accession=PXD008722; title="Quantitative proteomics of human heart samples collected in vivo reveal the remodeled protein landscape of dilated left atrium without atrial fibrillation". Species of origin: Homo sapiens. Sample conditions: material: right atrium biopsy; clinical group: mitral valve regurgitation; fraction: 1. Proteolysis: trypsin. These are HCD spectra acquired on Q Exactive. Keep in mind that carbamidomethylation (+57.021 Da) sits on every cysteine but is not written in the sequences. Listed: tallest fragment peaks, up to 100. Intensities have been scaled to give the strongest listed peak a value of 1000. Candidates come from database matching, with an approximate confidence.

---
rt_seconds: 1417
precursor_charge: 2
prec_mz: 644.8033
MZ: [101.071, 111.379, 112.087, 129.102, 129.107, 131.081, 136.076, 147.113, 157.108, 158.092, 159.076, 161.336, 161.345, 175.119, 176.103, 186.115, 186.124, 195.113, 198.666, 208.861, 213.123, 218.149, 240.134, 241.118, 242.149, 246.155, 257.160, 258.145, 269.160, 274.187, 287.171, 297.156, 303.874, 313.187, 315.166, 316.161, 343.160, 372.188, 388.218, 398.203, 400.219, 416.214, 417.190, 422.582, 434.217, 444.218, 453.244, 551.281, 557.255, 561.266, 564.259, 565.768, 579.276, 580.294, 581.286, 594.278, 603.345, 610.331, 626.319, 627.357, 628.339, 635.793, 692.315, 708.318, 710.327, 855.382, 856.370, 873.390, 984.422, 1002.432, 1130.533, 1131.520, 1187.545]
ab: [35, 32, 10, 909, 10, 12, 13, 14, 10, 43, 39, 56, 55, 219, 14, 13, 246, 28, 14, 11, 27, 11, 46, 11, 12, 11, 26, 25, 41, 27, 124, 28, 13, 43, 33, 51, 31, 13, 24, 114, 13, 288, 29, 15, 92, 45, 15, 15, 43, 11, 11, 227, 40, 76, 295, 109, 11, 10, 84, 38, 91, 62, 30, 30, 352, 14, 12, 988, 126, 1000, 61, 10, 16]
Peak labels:
mz,ion
175.119,y1
274.187,y2
434.217,y3
581.286,y4
710.327,y5
873.390,y6
1002.432,y7
1130.533,y8
565.768,y8(2+)
1187.545,y9
594.278,y9(2+)
159.076,b2
287.171,b3
416.214,b4
579.276,b5
708.318,b6
855.382,b7
157.108,y1-H2O
158.092,y1-NH3
257.160,y2-NH3
417.190,y3-NH3
564.259,y4-NH3
692.315,y5-H2O
856.370,y6-NH3
984.422,y7-H2O
557.255,y8-NH3(2+)
269.160,b3-H2O
398.203,b4-H2O
561.266,b5-H2O
131.081,a2
388.218,a4
551.281,a5
635.793,precursor-H2O(2+)
186.124,internal-GK
240.134,internal-KE-H2O
258.145,internal-KE
297.156,internal-GKE-H2O
315.166,internal-GKE
112.087,immonium R-NH3
136.076,immonium Y
ID: TGKEYEFCVR (0.99)
Modifications: only the fixed ones
Formula: C56H85N15O18S
Precursor error: +0.2 ppm
Explained intensity: 73%
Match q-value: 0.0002
Taxon: Homo sapiens
Stretches of unproven order: none